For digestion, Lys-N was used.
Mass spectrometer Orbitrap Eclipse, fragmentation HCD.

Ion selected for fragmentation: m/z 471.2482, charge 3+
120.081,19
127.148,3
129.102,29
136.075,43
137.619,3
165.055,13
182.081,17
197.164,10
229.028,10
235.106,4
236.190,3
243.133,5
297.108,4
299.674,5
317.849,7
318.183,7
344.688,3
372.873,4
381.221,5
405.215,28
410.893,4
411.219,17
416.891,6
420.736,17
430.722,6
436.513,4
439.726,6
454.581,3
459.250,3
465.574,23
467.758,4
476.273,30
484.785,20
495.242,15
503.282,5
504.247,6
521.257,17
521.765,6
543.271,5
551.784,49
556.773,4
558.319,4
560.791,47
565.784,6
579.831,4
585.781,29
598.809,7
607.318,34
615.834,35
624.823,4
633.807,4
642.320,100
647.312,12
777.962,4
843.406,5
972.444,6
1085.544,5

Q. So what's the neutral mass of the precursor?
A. Multiplying (m/z − 1.00728) by 3 gives a neutral mass of 1410.723 Da.

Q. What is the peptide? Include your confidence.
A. KLEGRRLDFDY
Estimated probability: 0.99

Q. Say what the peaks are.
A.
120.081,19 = immonium F
127.148,3 = unknown
129.102,29 = unknown
136.075,43 = immonium Y
137.619,3 = unknown
165.055,13 = unknown
182.081,17 = y1
197.164,10 = unknown
229.028,10 = unknown
235.106,4 = unknown
236.190,3 = unknown
243.133,5 = int. LE
297.108,4 = y2
299.674,5 = unknown
317.849,7 = unknown
318.183,7 = unknown
344.688,3 = unknown
372.873,4 = unknown
381.221,5 = unknown
405.215,28 = unknown
410.893,4 = unknown
411.219,17 = b4-NH3
416.891,6 = unknown
420.736,17 = unknown
430.722,6 = unknown
436.513,4 = unknown
439.726,6 = unknown
454.581,3 = unknown
459.250,3 = unknown
465.574,23 = prec-NH3(3+)
467.758,4 = unknown
476.273,30 = b8-NH3(2+)
484.785,20 = b8(2+)
495.242,15 = unknown
503.282,5 = unknown
504.247,6 = unknown
521.257,17 = y8(2+)
521.765,6 = unknown
543.271,5 = unknown
551.784,49 = unknown
556.773,4 = unknown
558.319,4 = b9(2+)
560.791,47 = unknown
565.784,6 = unknown
579.831,4 = unknown
585.781,29 = y9(2+)
598.809,7 = unknown
607.318,34 = b10-NH3(2+)
615.834,35 = b10(2+)
624.823,4 = unknown
633.807,4 = y10-NH3(2+)
642.320,100 = y10(2+)
647.312,12 = unknown
777.962,4 = unknown
843.406,5 = unknown
972.444,6 = unknown
1085.544,5 = unknown